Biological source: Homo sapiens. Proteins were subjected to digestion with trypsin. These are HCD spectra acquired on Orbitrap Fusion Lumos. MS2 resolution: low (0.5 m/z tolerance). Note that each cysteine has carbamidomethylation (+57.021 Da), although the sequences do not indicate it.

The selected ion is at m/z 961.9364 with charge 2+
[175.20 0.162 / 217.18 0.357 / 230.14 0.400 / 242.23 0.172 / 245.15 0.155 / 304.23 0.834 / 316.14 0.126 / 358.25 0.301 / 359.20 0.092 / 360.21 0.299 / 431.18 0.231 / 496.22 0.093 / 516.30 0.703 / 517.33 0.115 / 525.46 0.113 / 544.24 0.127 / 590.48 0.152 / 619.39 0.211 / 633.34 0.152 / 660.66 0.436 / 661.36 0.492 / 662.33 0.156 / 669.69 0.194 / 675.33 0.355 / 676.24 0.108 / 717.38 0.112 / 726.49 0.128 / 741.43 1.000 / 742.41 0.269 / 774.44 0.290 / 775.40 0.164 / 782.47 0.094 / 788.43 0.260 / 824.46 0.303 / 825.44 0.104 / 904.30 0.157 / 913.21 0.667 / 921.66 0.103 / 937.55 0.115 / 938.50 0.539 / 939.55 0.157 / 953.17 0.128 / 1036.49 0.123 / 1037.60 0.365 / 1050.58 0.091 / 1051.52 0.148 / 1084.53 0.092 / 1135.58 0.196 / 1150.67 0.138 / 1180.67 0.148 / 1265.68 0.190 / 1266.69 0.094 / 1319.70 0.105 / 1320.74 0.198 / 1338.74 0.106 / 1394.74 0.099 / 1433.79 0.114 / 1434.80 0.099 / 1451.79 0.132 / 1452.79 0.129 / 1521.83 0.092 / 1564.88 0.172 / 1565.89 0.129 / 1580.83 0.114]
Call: MLDAEDIVNT[Phospho]PKPDER 0.99
Formula: C77H128N21O32PS; Precursor mass error: +4.7 ppm; Share of listed intensity explained: 60%; Protein's organism: Homo sapiens; Precursor neutral mass: 1921.858 Da; Order not shown by the fragments: M1-L2, E5-D6, N9-T10, P11-K12, P13-D14
Assigned peaks:
[175.20 0.162 <y1> / 217.18 0.357 <a2> / 230.14 0.400 <unknown> / 242.23 0.172 <unknown> / 245.15 0.155 <b2> / 304.23 0.834 <y2> / 316.14 0.126 <unknown> / 358.25 0.301 <unknown> / 359.20 0.092 <unknown> / 360.21 0.299 <b3> / 431.18 0.231 <b4> / 496.22 0.093 <unknown> / 516.30 0.703 <y4> / 517.33 0.115 <y4 isotope> / 525.46 0.113 <unknown> / 544.24 0.127 <unknown> / 590.48 0.152 <unknown> / 619.39 0.211 <unknown> / 633.34 0.152 <y11-H3PO4++> / 660.66 0.436 <unknown> / 661.36 0.492 <unknown> / 662.33 0.156 <unknown> / 669.69 0.194 <unknown> / 675.33 0.355 <b6> / 676.24 0.108 <b6 isotope> / 717.38 0.112 <unknown> / 726.49 0.128 <unknown> / 741.43 1.000 <y6> / 742.41 0.269 <y6 isotope> / 774.44 0.290 <unknown> / 775.40 0.164 <unknown> / 782.47 0.094 <y13++> / 788.43 0.260 <b7> / 824.46 0.303 <y7-H3PO4> / 825.44 0.104 <y7-H3PO4 isotope> / 904.30 0.157 <unknown> / 913.21 0.667 <parent-H3PO4++> / 921.66 0.103 <unknown> / 937.55 0.115 <unknown> / 938.50 0.539 <y8-H3PO4> / 939.55 0.157 <y8-H3PO4 isotope> / 953.17 0.128 <parent-H2O++> / 1036.49 0.123 <y8> / 1037.60 0.365 <y9-H3PO4> / 1050.58 0.091 <unknown> / 1051.52 0.148 <unknown> / 1084.53 0.092 <b10-H3PO4> / 1135.58 0.196 <y9> / 1150.67 0.138 <y10-H3PO4> / 1180.67 0.148 <unknown> / 1265.68 0.190 <y11-H3PO4> / 1266.69 0.094 <y11-H3PO4 isotope> / 1319.70 0.105 <unknown> / 1320.74 0.198 <unknown> / 1338.74 0.106 <unknown> / 1394.74 0.099 <y12-H3PO4> / 1433.79 0.114 <unknown> / 1434.80 0.099 <unknown> / 1451.79 0.132 <unknown> / 1452.79 0.129 <unknown> / 1521.83 0.092 <b14-H3PO4> / 1564.88 0.172 <unknown> / 1565.89 0.129 <unknown> / 1580.83 0.114 <y14-H3PO4>]